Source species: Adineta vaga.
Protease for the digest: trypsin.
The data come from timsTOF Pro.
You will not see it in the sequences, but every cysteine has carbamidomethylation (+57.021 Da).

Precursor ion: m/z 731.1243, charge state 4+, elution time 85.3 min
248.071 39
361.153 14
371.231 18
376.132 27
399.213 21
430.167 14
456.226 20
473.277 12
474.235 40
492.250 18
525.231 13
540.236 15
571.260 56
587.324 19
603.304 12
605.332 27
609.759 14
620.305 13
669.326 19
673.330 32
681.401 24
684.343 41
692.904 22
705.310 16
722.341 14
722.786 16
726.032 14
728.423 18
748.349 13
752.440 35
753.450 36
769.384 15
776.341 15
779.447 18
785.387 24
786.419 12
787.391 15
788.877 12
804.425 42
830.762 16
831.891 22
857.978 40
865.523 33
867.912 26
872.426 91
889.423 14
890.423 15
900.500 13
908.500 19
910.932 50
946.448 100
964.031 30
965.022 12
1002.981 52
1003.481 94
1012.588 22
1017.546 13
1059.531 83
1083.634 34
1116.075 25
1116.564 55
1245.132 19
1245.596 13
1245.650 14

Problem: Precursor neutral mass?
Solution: The m/z less the proton mass (1.00728), all multiplied by 4, is 2920.468 Da.

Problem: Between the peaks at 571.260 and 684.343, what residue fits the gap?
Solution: Taking the difference yields 113.083, in agreement with leucine or isoleucine (L/I), residue mass 113.084.

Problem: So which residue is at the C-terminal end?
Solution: R = arginine.

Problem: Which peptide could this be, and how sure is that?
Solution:
- AQSFGSLILLASASSDKQ(+0.98)LMSTIGDHSR | fairly confident

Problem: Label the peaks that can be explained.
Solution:
371.231	internal-KQ(+0.98)L
399.213	y3
571.260	y5
673.330	b7-18
684.343	y6
785.387	y7
786.419	b8-18
787.391	b8-17
804.425	b8
831.891	y15^2
872.426	y8
900.500	b9-17
910.932	y17^2
946.448	y18^2
1002.981	y19^2
1003.481	y9
1012.588	b10-18
1059.531	y20^2
1083.634	b11-18
1116.075	y21^2
1116.564	y10
1245.596	y11

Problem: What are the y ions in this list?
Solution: y3, y5, y6, y7, y8, y9, y10, y11, y15, y17, y18, y19, y20 and y21.